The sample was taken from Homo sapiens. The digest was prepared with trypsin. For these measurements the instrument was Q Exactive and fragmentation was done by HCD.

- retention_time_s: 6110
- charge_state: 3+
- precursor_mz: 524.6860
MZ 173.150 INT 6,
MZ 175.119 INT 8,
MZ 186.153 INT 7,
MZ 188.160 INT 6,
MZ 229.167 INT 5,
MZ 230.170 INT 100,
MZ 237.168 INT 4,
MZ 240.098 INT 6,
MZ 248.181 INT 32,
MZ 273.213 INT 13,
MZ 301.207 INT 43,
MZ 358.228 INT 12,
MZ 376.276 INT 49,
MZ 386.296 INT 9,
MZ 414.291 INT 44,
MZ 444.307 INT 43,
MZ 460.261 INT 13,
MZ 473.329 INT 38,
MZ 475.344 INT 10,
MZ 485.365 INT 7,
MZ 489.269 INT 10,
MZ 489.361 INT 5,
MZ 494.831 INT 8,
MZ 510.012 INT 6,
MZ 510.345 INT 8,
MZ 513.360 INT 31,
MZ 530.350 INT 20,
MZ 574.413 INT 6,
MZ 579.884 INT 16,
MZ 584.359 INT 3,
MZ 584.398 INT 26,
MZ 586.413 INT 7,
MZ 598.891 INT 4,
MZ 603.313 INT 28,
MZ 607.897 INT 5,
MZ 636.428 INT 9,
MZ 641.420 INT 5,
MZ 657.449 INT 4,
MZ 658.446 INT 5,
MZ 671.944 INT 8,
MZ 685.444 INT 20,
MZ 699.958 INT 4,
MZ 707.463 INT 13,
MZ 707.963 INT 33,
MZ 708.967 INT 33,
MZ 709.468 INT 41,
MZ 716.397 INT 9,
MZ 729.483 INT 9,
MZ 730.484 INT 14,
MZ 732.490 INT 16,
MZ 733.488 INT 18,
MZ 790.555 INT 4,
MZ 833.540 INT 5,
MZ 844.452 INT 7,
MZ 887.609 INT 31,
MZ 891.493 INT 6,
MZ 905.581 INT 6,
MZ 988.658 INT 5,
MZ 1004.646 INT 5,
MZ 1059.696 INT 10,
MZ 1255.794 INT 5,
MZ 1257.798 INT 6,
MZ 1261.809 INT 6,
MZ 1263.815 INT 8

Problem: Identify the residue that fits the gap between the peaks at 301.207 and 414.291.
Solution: The gap comes to 113.084. The residue that fits is leucine or isoleucine (L/I), residue mass 113.084.

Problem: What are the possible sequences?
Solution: (tmt)-ALVATPGK(tmt)K(tmt) (99%)

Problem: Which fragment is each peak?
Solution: 230.17 whole tag; 273.21 a1+; 301.21 b1+; 376.28 y1+; 386.30 a2+; 414.29 b2+; 444.31 y4++; 485.37 a3+; 494.83 y5++; 513.36 b3+; 530.35 y6++; 579.88 y7++; 584.40 b4+; 598.89 b8++; 636.43 y8++; 657.45 a5+; 685.44 b5+; 790.56 y3+; 887.61 y4+; 988.66 y5+; 1059.70 y6+

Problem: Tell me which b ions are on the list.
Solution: b1, b2, b3, b4, b5 and b8.